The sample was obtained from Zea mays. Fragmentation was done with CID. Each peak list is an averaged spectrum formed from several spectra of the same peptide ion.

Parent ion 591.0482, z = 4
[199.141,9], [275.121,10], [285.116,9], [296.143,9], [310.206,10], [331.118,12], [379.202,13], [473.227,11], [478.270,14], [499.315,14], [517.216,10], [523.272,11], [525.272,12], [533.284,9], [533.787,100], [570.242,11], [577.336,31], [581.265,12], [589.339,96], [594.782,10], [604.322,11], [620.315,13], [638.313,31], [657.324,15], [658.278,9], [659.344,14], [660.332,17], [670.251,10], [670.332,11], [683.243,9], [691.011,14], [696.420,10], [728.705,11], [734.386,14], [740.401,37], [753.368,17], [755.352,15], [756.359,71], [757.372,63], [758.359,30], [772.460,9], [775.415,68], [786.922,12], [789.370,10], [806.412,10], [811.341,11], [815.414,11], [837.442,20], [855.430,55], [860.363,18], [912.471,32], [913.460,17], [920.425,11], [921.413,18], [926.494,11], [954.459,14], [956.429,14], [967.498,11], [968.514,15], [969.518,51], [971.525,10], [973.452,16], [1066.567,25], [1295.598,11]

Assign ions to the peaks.
379.20,y(3)
589.34,y(5)
775.42,y(6)
912.47,y(7)
525.27,y(8)^2
638.31,y(10)^2
786.92,y(13)^2
837.44,y(14)^2
604.32,y(15)^3
734.39,y(18)^3
860.36,b(7)
973.45,b(8)
581.27,y(9)-17^2
954.46,y(16)-17^2
670.25,b(5)-18
956.43,b(8)-17
1295.60,b(11)-17
913.46,y(7) 13C

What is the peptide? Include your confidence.
* C[Carbamidomethyl]IYNHTALLPEHHWPIGFR, probability 0.99